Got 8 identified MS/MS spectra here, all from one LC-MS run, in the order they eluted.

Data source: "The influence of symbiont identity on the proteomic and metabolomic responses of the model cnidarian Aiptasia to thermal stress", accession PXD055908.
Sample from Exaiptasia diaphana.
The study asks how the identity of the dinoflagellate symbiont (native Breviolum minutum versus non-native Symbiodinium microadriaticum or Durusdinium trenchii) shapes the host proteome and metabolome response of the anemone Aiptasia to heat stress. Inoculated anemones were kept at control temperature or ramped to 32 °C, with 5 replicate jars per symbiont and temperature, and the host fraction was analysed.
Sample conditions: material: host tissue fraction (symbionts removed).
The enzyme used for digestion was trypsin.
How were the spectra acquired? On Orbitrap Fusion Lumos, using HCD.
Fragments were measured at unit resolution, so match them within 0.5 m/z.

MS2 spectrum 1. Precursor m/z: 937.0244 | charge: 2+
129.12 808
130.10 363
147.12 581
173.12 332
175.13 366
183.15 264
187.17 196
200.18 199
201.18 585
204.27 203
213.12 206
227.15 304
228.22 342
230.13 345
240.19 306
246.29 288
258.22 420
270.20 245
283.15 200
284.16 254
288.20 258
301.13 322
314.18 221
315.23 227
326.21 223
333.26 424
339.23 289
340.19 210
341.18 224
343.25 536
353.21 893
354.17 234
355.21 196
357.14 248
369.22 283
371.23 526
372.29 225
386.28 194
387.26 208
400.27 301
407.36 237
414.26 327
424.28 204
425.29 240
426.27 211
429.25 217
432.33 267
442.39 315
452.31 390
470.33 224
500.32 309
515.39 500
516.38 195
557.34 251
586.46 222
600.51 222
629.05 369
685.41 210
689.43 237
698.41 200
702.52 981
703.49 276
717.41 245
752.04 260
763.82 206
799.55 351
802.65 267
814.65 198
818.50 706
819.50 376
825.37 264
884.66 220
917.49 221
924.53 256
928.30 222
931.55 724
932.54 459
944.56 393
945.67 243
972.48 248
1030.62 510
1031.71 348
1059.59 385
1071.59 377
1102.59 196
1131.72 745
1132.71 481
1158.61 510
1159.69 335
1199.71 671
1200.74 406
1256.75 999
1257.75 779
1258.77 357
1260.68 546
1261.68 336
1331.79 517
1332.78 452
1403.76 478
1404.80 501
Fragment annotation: 147.12 = y1 | 246.29 = y2 | 333.26 = y3 | 432.33 = y4 | 689.43 = y6 | 818.50 = y7 | 917.49 = y8 | 1102.59 = y10 | 1199.71 = y11 | 600.51 = y11^2 | 1256.75 = y12 | 629.05 = y12^2 | 1403.76 = y13 | 702.52 = y13^2 | 752.04 = y14^2 | 802.65 = y15^2 | 270.20 = b3 | 371.23 = b4 | 470.33 = b5 | 814.65 = b16^2 | 129.12 = y1-18 | 228.22 = y2-18 | 315.23 = y3-18 | 353.21 = b4-18 | 452.31 = b5-18 | 442.39 = a5 | 928.30 = p-18^2 | 354.17 = b4-18 isotope | 819.50 = y7 isotope | 1200.74 = y11 isotope | 1257.75 = y12 isotope | 1404.80 = y13 isotope
Rank 1: LGVTVFGPGKVEQEVSVK, 99%
Theoretical neutral mass: 1872.0357 Da | Mass error: -0.8 ppm | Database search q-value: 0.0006 | From protein: Calponin-homology (CH) domain-containing protein (A0A913WYH0)

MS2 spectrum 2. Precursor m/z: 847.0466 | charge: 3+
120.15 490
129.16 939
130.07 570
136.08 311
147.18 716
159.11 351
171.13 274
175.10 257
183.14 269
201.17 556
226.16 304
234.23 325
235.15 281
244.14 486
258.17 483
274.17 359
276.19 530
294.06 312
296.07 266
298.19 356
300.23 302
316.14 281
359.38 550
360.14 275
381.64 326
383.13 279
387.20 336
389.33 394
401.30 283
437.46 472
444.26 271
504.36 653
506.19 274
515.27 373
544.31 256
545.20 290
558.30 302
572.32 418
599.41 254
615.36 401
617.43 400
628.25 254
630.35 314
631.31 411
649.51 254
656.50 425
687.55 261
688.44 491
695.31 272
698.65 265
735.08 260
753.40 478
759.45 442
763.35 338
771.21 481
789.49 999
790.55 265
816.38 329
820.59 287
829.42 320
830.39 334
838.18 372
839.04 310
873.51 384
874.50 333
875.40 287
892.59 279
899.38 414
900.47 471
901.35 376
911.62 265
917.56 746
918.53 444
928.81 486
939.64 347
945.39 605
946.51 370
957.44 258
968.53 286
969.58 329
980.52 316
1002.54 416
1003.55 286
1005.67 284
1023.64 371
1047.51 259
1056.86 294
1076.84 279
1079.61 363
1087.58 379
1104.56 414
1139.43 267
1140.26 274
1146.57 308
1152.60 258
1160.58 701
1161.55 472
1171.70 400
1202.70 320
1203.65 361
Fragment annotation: 147.18 = y1 | 276.19 = y2 | 389.33 = y3 | 504.36 = y4 | 617.43 = y5 | 688.44 = y6 | 789.49 = y7 | 917.56 = y8 | 226.16 = b2 | 515.27 = b4 | 630.35 = b5 | 759.45 = b6 | 945.39 = b7 | 1002.54 = b8 | 1160.58 = b10 | 129.16 = y1-18 | 599.41 = y5-18 | 1047.51 = y9-17 | 159.11 = imm(W) | 790.55 = y7 isotope | 918.53 = y8 isotope | 946.51 = b7 isotope | 1003.55 = b8 isotope | 1161.55 = b10 isotope
Rank 1: KPEC[Carbamidomethyl]DEWGTGLDSM[Oxidation]QTALDLEK, 99%
Theoretical neutral mass: 2538.1254 Da | Mass error: -2.9 ppm | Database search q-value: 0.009

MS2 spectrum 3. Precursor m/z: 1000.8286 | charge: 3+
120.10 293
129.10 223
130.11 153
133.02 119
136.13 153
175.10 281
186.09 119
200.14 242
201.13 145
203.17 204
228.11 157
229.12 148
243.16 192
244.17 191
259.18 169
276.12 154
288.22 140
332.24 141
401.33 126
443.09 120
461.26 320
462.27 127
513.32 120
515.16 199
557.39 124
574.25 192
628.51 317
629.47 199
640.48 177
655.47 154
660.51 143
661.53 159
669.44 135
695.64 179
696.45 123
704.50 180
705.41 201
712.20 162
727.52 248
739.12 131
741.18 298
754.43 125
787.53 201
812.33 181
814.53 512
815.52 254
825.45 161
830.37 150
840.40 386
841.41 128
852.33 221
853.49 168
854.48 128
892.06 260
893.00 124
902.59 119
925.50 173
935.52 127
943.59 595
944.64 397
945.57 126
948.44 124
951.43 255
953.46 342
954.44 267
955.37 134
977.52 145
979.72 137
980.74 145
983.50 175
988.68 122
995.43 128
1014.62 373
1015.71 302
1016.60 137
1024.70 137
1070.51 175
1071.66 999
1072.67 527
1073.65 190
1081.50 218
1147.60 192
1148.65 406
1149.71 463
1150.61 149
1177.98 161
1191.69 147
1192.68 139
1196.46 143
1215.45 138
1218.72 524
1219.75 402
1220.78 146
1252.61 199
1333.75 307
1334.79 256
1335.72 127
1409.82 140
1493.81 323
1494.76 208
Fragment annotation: 288.22 = y2 | 401.33 = y3 | 628.51 = y5 | 727.52 = y6 | 814.53 = y7 | 943.59 = y8 | 1014.62 = y9 | 1071.66 = y10 | 1218.72 = y11 | 1333.75 = y12 | 1493.81 = y13 | 1024.70 = y19^2 | 1149.71 = y21^2 | 203.17 = b2 | 332.24 = b3 | 461.26 = b4 | 574.25 = b5 | 840.40 = b7 | 953.46 = b8 | 669.44 = b12^2 | 754.43 = b14^2 | 892.06 = b16^2 | 825.45 = b15-18^2 | 175.10 = y1 or a2 | 925.50 = a8 or y8-18 | 1081.50 = b9 or y20^2 | 120.10 = imm(F) | 462.27 = b4 isotope | 815.52 = y7 isotope | 841.41 = b7 isotope | 944.64 = y8 isotope | 954.44 = b8 isotope | 1015.71 = y9 isotope | 1072.67 = y10 isotope | 1219.75 = y11 isotope | 1334.79 = y12 isotope | 1494.76 = y13 isotope
Rank 1: SDEEIEHIKQGAAVC[Carbamidomethyl]DFGAESVLNLIR, 99%
Theoretical neutral mass: 2999.4658 Da | Mass error: -0.6 ppm | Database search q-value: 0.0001 | From protein: Creatinase N-terminal domain-containing protein (A0A913XC17)

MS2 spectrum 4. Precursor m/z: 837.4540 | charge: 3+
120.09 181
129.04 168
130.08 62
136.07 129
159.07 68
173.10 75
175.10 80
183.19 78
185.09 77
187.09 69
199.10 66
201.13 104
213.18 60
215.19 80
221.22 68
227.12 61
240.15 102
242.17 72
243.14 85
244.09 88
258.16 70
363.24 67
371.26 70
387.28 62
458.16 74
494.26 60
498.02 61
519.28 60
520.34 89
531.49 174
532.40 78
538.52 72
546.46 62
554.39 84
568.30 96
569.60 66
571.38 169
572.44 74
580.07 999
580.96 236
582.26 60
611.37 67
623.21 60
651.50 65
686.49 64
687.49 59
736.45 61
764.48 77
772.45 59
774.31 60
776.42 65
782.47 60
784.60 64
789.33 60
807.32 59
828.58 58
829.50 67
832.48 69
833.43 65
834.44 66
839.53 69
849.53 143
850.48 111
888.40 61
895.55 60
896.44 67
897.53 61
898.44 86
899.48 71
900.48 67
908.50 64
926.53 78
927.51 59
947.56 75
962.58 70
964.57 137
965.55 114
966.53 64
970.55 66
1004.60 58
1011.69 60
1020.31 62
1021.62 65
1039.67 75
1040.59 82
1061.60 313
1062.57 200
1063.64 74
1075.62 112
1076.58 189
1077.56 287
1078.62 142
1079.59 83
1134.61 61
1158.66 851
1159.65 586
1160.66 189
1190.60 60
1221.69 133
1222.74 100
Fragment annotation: 175.10 = y1 | 387.28 = y3 | 571.38 = y5 | 686.49 = y6 | 849.53 = y7 | 964.57 = y8 | 1061.60 = y9 | 531.49 = y9^2 | 1158.66 = y10 | 580.07 = y10^2 | 736.45 = y13^2 | 258.16 = b2 | 926.53 = b8 | 1039.67 = b9 | 520.34 = b9^2 | 970.55 = b17^2 | 832.48 = y7-17 | 947.56 = y8-17 | 240.15 = b2-18 | 908.50 = b8-18 | 1134.61 = b10-18 | 1221.69 = b11-18 | 554.39 = y5-17 or a5 | 136.07 = imm(Y) | 572.44 = y5 isotope | 927.51 = b8 isotope | 1159.65 = y10 isotope | 1222.74 = b11-18 isotope
Rank 1: EKPLNQDTLLSIPPDYDLAVLR, 99%
Theoretical neutral mass: 2509.3428 Da | Mass error: -1.0 ppm | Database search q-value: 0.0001

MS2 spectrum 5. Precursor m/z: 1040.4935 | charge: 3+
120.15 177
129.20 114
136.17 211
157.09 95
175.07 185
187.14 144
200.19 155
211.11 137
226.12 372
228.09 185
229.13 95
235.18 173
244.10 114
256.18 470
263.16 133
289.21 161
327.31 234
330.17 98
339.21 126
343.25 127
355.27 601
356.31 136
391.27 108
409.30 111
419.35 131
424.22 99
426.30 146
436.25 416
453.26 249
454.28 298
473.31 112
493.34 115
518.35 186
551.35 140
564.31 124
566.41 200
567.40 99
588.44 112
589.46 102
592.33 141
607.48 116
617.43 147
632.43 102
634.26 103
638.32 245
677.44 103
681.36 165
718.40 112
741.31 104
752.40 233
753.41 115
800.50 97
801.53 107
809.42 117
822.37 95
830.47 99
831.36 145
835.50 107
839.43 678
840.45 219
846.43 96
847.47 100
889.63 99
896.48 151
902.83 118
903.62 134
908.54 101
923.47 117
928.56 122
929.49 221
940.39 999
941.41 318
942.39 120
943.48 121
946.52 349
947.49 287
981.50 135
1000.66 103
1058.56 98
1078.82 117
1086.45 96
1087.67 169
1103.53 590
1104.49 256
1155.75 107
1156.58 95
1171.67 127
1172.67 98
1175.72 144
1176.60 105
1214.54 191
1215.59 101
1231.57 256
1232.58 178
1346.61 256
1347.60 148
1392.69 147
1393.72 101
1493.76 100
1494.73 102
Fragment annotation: 175.07 = y1 | 289.21 = y2 | 436.25 = y3 | 551.35 = y4 | 638.32 = y5 | 752.40 = y6 | 839.43 = y7 | 940.39 = y8 | 1103.53 = y9 | 1231.57 = y10 | 1346.61 = y11 | 1087.67 = y18^2 | 157.09 = b2 | 256.18 = b3 | 355.27 = b4 | 454.28 = b5 | 617.43 = b6 | 946.52 = b9 | 1171.67 = b11 | 822.37 = y7-17 | 1086.45 = y9-17 | 1214.54 = y10-17 | 800.50 = b8-18 | 928.56 = b9-18 | 929.49 = b9-17 | 1175.72 = b21-18^2 | 327.31 = a4 | 426.30 = a5 | 1493.76 = y12 or b14-18 | 120.15 = imm(F) | 136.17 = imm(Y) | 356.31 = b4 isotope | 753.41 = y6 isotope | 840.45 = y7 isotope | 941.41 = y8 isotope | 1104.49 = y9 isotope | 1172.67 = b11 isotope | 1215.59 = y10-17 isotope | 1232.58 = y10 isotope | 1347.60 = y11 isotope
Rank 1: VGVVVYSNQPQINIDFDQYTSNSDFNR, 99%
Theoretical neutral mass: 3118.4632 Da | Mass error: -1.5 ppm | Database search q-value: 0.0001

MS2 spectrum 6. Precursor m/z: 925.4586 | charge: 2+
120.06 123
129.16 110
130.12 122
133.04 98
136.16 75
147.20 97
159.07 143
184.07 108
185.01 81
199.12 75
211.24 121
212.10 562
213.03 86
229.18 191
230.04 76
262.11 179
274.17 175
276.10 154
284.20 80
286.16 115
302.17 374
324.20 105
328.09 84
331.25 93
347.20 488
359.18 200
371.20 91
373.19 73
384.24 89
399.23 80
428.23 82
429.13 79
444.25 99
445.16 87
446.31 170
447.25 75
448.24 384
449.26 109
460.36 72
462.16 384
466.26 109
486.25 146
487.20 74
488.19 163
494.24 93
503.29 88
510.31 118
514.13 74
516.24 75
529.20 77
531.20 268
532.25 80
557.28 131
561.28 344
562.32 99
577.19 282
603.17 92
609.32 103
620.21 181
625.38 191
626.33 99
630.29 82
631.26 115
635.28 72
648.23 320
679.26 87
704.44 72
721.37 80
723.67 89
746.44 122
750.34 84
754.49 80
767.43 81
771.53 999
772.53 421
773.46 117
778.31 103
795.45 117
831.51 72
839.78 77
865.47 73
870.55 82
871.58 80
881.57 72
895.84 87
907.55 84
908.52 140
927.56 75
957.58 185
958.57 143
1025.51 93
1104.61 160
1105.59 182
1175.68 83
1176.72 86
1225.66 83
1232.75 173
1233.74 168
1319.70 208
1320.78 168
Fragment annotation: 147.20 = y1 | 262.11 = y2 | 448.24 = y3 | 561.28 = y4 | 771.53 = y6 | 870.55 = y7 | 957.58 = y8 | 1104.61 = y9 | 1175.68 = y10 | 1232.75 = y11 | 1319.70 = y12 | 384.24 = b4 | 531.20 = b5 | 746.44 = b8 | 129.16 = y1-18 | 130.12 = y1-17 | 754.49 = y6-17 | 514.13 = b5-17 | 503.29 = a5 | 865.47 = a9 | 120.06 = imm(F) | 159.07 = imm(W) | 449.26 = y3 isotope | 532.25 = b5 isotope | 562.32 = y4 isotope | 772.53 = y6 isotope | 958.57 = y8 isotope | 1233.74 = y11 isotope | 1320.78 = y12 isotope
Rank 1: GDPNFSGAFSVPLLWDK, 99%
Theoretical neutral mass: 1848.9046 Da | Mass error: -1.1 ppm | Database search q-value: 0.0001

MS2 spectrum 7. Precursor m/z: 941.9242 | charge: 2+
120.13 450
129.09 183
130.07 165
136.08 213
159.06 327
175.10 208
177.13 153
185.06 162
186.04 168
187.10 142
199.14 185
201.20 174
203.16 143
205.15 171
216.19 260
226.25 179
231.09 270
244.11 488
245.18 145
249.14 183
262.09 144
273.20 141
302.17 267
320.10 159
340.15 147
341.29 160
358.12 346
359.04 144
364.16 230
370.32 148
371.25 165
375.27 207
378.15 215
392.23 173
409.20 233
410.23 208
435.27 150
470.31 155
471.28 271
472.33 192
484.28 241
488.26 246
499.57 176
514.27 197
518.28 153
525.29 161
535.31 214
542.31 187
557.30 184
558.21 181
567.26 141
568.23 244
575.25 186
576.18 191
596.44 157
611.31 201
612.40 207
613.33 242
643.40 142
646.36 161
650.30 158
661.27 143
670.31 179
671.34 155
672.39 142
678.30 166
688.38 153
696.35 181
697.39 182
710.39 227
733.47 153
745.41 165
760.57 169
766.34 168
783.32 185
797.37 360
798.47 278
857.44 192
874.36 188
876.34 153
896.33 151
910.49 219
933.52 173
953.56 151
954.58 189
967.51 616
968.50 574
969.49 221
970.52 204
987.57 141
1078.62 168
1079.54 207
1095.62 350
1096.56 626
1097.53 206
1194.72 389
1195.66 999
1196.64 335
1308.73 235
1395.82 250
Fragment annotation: 249.14 = y2 | 364.16 = y3 | 568.23 = y5 | 696.35 = y6 | 783.32 = y7 | 896.33 = y8 | 244.11 = b2 | 358.12 = b3 | 471.28 = b4 | 542.31 = b5 | 613.33 = b6 | 874.36 = b8 | 987.57 = b9 | 231.09 = y2-18 | 678.30 = y6-18 | 340.15 = b3-18 | 525.29 = b5-17 | 710.39 = b7-17 | 857.44 = b8-17 | 216.19 = a2 | 514.27 = a5 | 120.13 = imm(F)
Rank 1: NENLAANFLLSQGFDDD, 99%
Theoretical neutral mass: 1881.8381 Da | Mass error: -2.3 ppm | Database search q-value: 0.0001 | From protein: UV excision repair protein RAD23 (A0A913XLB2)

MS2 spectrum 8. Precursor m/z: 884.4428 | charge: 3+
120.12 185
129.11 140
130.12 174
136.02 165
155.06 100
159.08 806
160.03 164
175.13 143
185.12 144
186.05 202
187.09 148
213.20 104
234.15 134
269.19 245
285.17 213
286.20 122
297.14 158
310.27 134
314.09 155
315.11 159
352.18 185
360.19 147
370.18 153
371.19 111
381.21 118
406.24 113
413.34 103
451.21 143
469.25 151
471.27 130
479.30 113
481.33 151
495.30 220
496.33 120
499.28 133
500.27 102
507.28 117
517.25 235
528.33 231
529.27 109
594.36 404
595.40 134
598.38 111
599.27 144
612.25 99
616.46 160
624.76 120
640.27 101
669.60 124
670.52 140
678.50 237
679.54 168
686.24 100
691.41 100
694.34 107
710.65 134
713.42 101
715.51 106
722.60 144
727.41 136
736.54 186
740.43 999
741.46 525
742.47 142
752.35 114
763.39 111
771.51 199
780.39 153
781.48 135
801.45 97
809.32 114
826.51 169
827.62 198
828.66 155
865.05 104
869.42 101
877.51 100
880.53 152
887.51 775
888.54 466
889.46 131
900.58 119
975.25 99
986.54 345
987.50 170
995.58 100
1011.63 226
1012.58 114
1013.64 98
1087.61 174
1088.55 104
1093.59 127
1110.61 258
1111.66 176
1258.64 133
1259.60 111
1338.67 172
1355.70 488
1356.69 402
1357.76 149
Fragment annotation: 234.15 = y2 | 381.21 = y3 | 528.33 = y4 | 740.43 = y6 | 887.51 = y7 | 986.54 = y8 | 1087.61 = y9 | 1258.64 = y11 | 1355.70 = y12 | 678.50 = y12^2 | 771.51 = y13^2 | 517.25 = b5 | 727.41 = b7 | 826.51 = b8 | 1011.63 = b10 | 1110.61 = b11 | 129.11 = y1-18 | 130.12 = y1-17 | 869.42 = y7-18 | 185.12 = b2-18 | 499.28 = b5-18 | 1093.59 = b11-17 | 175.13 = a2 | 120.12 = imm(F) | 159.08 = imm(W) | 529.27 = y4 isotope | 741.46 = y6 isotope | 888.54 = y7 isotope | 987.50 = y8 isotope | 1012.58 = b10 isotope | 1088.55 = y9 isotope | 1111.66 = b11 isotope | 1259.60 = y11 isotope | 1356.69 = y12 isotope
Rank 1: TTEGQPLVGQVWPGNTVFPDFFSK, 99%
Theoretical neutral mass: 2650.3068 Da | Mass error: -0.1 ppm | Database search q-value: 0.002 | From protein: Alpha-glucosidase (A0A913X4P1)